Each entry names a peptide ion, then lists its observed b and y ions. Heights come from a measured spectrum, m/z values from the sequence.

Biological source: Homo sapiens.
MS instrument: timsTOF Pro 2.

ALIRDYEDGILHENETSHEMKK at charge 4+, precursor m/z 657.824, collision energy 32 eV
'336.68' '635' [y5++]
'380.19' '427' [y6++]
'406.25' '323' [y3]
'430.72' '1000' [y7++]
'495.24' '219' [y8++]
'517.25' '250' [b9++]
'535.29' '260' [y4]
'552.26' '552' [y9++]
'569.34' '260' [b5]
'672.35' '490' [y5]
'685.31' '802' [y11++]
'732.40' '396' [b6]
'741.85' '302' [y12++]
'759.38' '302' [y6]
'820.41' '135' [b14++]
'884.42' '406' [y15++]
'884.93' '406' [b15++]
'1033.49' '948' [b9]
'1232.56' '323' [y10]

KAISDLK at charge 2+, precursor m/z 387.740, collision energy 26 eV
'200.14' '1000' [b2]
'260.20' '240' [y2]
'313.22' '940' [b3]
'375.22' '740' [y3]
'462.26' '740' [y4]
'515.28' '440' [b5]
'575.34' '660' [y5]
'646.38' '540' [y6]

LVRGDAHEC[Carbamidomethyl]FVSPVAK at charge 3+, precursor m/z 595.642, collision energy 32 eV
'414.27' '120' [y4]
'439.73' '453' [b8++]
'501.30' '1000' [y5]
'519.74' '820' [b9++]
'541.31' '350' [b5]
'593.28' '581' [b10++]
'600.37' '316' [y6]
'612.35' '85' [b6]
'642.81' '359' [b11++]
'686.33' '265' [b12++]
'734.85' '214' [b13++]
'747.44' '256' [y7]
'749.41' '513' [b7]
'878.45' '85' [b8]
'907.47' '573' [y8]
'1038.48' '385' [b9]

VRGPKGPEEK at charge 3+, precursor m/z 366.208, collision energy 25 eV
'251.63' '500' [y4++]
'276.16' '312' [y2]
'298.19' '354' [b6++]
'313.20' '240' [b3]
'346.71' '583' [b7++]
'405.20' '521' [y3]
'411.24' '240' [b8++]
'499.27' '260' [y9++]
'502.25' '583' [y4]
'538.35' '1000' [b5]
'559.27' '385' [y5]
'595.37' '229' [b6]
'687.37' '260' [y6]

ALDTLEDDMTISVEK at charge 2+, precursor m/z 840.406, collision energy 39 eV
'276.16' '311' [y2]
'300.16' '389' [b3]
'375.22' '645' [y3]
'401.20' '645' [b4]
'462.26' '722' [y4]
'514.29' '244' [b5]
'575.34' '122' [y5]
'643.33' '878' [b6]
'676.39' '633' [y6]
'758.36' '300' [b7]
'807.43' '1000' [y7]
'922.46' '267' [y8]
'1037.48' '600' [y9]
'1166.52' '233' [y10]
'1218.56' '122' [b11]
'1279.61' '689' [y11]
'1380.66' '389' [y12]
'1495.68' '122' [y13]
'1608.77' '344' [y14]

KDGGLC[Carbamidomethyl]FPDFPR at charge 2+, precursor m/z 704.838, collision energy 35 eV
'272.17' '167' [y2]
'301.15' '293' [b3]
'419.24' '1000' [y3]
'471.26' '313' [b5]
'631.29' '160' [b6]
'631.32' '673' [y5]
'778.36' '387' [b7]
'778.39' '447' [y6]
'938.42' '480' [y7]
'990.43' '227' [b9]
'1051.50' '153' [y8]
'1108.52' '73' [y9]
'1137.50' '80' [b10]
'1165.55' '173' [y10]
'1234.56' '240' [b11]
'1280.57' '267' [y11]

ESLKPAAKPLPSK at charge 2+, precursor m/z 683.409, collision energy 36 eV
'234.14' '129' [y2]
'330.17' '325' [b3]
'331.20' '423' [y3]
'444.28' '233' [y4]
'541.33' '1000' [y5]
'555.31' '368' [b5]
'669.43' '945' [y6]
'697.39' '264' [b7]
'740.47' '337' [y7]
'811.50' '184' [y8]
'825.48' '61' [b8]
'908.56' '706' [y9]
'922.54' '362' [b9]
'1035.62' '521' [b10]

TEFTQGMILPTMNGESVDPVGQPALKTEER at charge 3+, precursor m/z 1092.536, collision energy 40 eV
'231.10' '243' [b2]
'378.17' '542' [b3]
'472.26' '122' [y8++]
'479.21' '393' [b4]
'607.27' '299' [b5]
'662.86' '523' [y12++]
'664.29' '196' [b6]
'720.38' '393' [y13++]
'795.33' '336' [b7]
'908.42' '514' [b8]
'963.48' '103' [y18++]
'1021.50' '93' [b9]
'1128.05' '1000' [y21++]
'1184.59' '523' [y22++]
'1241.14' '486' [y23++]
'1306.66' '458' [y24++]
'1335.17' '93' [y25++]
'1399.20' '383' [y26++]
'1449.72' '327' [y27++]
'1523.25' '206' [y28++]

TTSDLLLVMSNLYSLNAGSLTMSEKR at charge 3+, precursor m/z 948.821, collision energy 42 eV
'303.21' '521' [y2]
'405.16' '594' [b4]
'518.25' '406' [b5]
'519.29' '427' [y4]
'597.30' '688' [y11++]
'631.33' '115' [b6]
'650.33' '385' [y5]
'744.41' '323' [b7]
'843.48' '469' [b8]
'864.46' '938' [y7]
'935.97' '406' [y17++]
'951.49' '229' [y8]
'974.52' '302' [b9]
'1001.49' '583' [y18++]
'1008.51' '667' [y9]
'1051.02' '354' [y19++]
'1107.57' '365' [y20++]
'1164.11' '1000' [y21++]
'1175.60' '323' [b11]
'1193.59' '240' [y11]
'1321.68' '719' [y24++]
'1393.71' '104' [y13]
'1451.74' '406' [b13]
'1556.77' '229' [y14]